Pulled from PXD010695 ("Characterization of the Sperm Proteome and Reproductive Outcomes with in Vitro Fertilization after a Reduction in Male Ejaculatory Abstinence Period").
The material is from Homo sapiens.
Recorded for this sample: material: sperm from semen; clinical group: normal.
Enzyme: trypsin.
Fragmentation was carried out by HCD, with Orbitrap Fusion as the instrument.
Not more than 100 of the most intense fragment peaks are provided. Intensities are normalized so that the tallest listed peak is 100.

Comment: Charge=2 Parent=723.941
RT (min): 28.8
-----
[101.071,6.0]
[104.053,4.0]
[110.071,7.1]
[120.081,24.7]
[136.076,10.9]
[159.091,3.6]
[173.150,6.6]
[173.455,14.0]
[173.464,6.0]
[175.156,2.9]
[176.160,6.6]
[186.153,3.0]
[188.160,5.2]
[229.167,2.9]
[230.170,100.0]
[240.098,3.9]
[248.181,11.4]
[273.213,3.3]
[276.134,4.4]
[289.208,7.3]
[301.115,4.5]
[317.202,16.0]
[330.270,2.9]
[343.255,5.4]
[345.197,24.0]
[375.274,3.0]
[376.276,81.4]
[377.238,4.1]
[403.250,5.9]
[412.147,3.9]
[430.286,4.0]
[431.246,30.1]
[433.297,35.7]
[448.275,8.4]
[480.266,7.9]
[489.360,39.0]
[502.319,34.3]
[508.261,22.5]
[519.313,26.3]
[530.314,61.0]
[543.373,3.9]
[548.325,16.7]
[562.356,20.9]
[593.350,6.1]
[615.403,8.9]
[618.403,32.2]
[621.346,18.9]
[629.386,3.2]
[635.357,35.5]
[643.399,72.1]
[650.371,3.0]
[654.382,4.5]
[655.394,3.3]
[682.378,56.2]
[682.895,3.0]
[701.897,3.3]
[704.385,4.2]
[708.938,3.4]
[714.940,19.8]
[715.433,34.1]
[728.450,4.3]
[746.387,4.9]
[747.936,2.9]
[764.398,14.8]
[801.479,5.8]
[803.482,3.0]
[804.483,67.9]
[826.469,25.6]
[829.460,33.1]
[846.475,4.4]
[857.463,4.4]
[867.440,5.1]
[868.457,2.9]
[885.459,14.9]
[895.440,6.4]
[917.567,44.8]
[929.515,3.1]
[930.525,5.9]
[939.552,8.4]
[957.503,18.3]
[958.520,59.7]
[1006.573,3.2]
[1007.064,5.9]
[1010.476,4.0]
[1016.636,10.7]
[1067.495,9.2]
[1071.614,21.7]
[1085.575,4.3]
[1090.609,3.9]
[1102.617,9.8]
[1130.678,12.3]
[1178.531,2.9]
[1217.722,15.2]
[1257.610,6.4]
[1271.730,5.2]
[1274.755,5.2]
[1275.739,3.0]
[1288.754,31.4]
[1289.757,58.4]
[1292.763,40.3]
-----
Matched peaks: imm(W) 159.091; intact tag 230.170; a1+ 289.208; b1+ 317.202; y1+ 376.276; a2+ 403.250; b2+ 431.246; y2+ 489.360; a3+ 502.319; b3+ 530.314; a4+ 615.403; y3+ 618.403; b4+ 643.399; precursor-H2O++ 714.940; precursor-NH3++ 715.433; y4+ 804.483; y5+ 917.567; a6+ 930.525; b6+ 958.520; y6+ 1016.636; b7+ 1071.614; y7+ 1130.678
Peptide: (+229.16)-SNVIWEIK(+229.16)
P(correct): 0.99
Mods: a TMT 6/10/11-plex tag on the N-terminus and a TMT 6/10/11-plex tag on K8 | Bonds covered: 7 of 7 | Source protein: Leukemia inhibitory factor receptor (LIFR, P42702) | Order not shown by the fragments: none